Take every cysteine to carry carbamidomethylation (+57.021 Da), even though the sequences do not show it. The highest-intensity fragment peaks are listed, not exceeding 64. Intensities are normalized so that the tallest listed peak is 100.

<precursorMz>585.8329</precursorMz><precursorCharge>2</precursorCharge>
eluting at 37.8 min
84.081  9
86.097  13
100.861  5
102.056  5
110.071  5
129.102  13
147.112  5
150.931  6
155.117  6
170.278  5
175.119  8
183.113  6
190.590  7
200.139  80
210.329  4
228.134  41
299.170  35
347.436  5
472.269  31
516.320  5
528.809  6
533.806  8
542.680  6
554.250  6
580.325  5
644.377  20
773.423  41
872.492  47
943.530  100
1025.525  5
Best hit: NIAVEQVNKR
Est. probability: 99%
Mods: none; Molecular formula: C49H87N17O16; Monoisotopic mass: 1169.6517 Da; Error: -0.4 ppm; Explained intensity: 82%; Bond coverage: 7 of 9; Observed mass: 1169.651 Da; Order not fixed by the main ion series: V7-K9
Annotation: [(84.081, "imm K-NH3"), (86.097, "imm L/I"), (102.056, "imm E"), (175.119, "y1"), (200.139, "a2"), (228.134, "b2"), (299.170, "b3"), (472.269, "y8^2"), (516.320, "y4"), (528.809, "y9^2"), (644.377, "y5"), (773.423, "y6"), (872.492, "y7"), (943.530, "y8")]

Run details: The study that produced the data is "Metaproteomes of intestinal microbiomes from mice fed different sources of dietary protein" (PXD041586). Conditions of this sample: strain: C57BL/6J; material: feces; treatment: 20% casein protein diet. The proteins underwent trypsin digestion. Acquisition: HCD on Q Exactive HF.